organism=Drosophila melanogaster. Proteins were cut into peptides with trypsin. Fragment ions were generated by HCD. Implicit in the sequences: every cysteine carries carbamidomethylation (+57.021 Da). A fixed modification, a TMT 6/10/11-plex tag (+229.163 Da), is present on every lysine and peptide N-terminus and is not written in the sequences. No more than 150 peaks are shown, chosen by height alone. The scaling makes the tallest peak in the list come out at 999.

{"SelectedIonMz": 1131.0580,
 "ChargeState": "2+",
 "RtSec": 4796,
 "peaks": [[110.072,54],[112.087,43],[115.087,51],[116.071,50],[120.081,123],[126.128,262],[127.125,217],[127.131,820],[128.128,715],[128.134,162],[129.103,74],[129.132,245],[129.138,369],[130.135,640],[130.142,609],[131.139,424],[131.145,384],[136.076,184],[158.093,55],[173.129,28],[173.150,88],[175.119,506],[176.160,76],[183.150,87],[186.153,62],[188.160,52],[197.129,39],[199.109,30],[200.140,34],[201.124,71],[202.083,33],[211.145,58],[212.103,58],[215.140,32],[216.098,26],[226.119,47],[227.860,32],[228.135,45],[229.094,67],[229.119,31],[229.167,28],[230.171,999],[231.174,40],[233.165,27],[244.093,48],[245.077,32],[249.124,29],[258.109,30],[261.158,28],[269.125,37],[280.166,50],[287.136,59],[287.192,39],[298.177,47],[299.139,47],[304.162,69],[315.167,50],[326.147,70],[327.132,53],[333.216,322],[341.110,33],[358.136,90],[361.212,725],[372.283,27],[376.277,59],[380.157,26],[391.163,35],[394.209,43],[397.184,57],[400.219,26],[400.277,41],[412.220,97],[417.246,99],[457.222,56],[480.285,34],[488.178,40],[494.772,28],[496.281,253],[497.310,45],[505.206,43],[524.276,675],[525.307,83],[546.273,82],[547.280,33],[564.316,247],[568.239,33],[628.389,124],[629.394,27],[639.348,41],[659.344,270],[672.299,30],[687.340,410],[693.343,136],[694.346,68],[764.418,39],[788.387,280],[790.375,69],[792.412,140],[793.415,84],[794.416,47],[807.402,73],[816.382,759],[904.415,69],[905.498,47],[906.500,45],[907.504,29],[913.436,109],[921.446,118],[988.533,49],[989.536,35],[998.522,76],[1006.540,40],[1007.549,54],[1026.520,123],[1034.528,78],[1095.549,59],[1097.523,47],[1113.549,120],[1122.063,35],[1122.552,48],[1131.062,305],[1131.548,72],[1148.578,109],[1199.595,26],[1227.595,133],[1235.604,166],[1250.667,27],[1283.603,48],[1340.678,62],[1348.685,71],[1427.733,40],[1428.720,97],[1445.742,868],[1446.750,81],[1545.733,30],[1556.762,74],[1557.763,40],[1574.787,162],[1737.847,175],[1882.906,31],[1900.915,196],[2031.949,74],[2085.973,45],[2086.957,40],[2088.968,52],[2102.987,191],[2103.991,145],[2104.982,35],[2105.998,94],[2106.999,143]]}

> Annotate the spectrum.
175.119 y1, 304.162 y2, 417.246 y3, 564.316 y4, 807.402 y6, 921.446 y7, 1034.528 y8, 1148.578 y9, 1235.604 y10, 1348.685 y11, 1445.742 y12, 1574.787 y13, 1737.847 y14, 1900.915 y15, 361.212 b1, 524.276 b2, 687.340 b3, 816.382 b4, 913.436 b5, 1026.520 b6, 1113.549 b7, 1227.595 b8, 1340.678 b9, 158.093 y1-17, 287.136 y2-17, 400.219 y3-17, 790.375 y6-17, 904.415 y7-17, 1427.733 y12-18, 1428.720 y12-17, 1556.762 y13-18, 1882.906 y15-18, 1095.549 b7-18, 333.216 a1, 496.281 a2, 659.344 a3, 788.387 a4, 998.522 a6, 1199.595 a8, 1122.063 prec-18(2+), 1131.062 prec(2+), 173.129 int LS-28, 183.150 int PL-28, 200.140 int NI-28, 201.124 int LS, 202.083 int SN, 211.145 int PL, 216.098 int NE-28, 228.135 int NI, 229.094 int NN, 233.165 int FI-28, 244.093 int NE, 261.158 int FI, 280.166 int PLS-18, 298.177 int PLS, 299.139 int YY-28, 315.167 int LSN, 327.132 int YY, 358.136 int NNE, 391.163 int NEF, 412.220 int PLSN, 505.206 int NNEF, 525.307 int PLSNI, 639.348 int PLSNIN, 112.087 Imm-R-17, 120.081 Imm-F, 136.076 Imm-Y, 230.171 cleaved tag, 126.128 reporter, 127.125 reporter, 127.131 reporter, 128.128 reporter, 128.134 reporter, 129.132 reporter, 129.138 reporter, 130.135 reporter, 130.142 reporter, 131.139 reporter, 131.145 reporter, 231.174 cleaved tag M+1, 1446.750 y12 M+1, 1557.763 y13-18 M+1

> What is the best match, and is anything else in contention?
MYYEPLSNINNEFIER
Certainty: almost certain
Next best: none found

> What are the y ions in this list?
y1, y2, y3, y4, y6, y7, y8, y9, y10, y11, y12, y13, y14 and y15.